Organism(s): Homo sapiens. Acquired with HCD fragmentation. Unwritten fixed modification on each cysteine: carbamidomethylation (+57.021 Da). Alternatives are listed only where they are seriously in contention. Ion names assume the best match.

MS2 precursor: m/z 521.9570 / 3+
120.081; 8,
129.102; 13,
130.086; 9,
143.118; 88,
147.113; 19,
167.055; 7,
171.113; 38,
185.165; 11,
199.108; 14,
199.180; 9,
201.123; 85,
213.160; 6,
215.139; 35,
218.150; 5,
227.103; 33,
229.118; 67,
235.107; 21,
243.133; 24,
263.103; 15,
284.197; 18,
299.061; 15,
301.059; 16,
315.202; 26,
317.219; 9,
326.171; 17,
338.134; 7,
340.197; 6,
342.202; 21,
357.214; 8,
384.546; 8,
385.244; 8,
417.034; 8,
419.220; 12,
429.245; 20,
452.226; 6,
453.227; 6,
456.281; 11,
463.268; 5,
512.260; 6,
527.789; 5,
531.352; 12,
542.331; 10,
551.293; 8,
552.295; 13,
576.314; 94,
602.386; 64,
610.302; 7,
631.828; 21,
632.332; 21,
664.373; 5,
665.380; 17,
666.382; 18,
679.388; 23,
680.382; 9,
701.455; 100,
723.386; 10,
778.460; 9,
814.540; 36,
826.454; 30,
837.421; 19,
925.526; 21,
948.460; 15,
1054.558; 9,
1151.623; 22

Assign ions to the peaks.
147.11: y(1); 218.15: y(2); 315.20: y(3); 429.25: y(4); 542.33: y(5); 679.39: y(6); 340.20: y(6)²⁺; 826.45: y(7); 925.53: y(8); 463.27: y(8)²⁺; 1054.56: y(9); 527.79: y(9)²⁺; 1151.62: y(10); 576.31: y(10)²⁺; 171.11: b(2); 284.20: b(3); 129.10: y(1)-H2O; 130.09: y(1)-NH3; 201.12: y(2)-NH3; 631.83: y(11)-H2O²⁺; 143.12: a(2); 199.11: int. EP-CO; 215.14: int. LE-CO; 227.10: int. EP; 229.12: int. EV; 243.13: int. LE; 326.17: int. PEV; 512.26: int. FHLN; 610.30: int. PEVFH; 723.39: int. PEVFHL; 120.08: imm(F); 632.33: y(11)-H2O²⁺ 13C

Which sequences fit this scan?
GLLEPEVFHLNPAK
Est. probability: 99%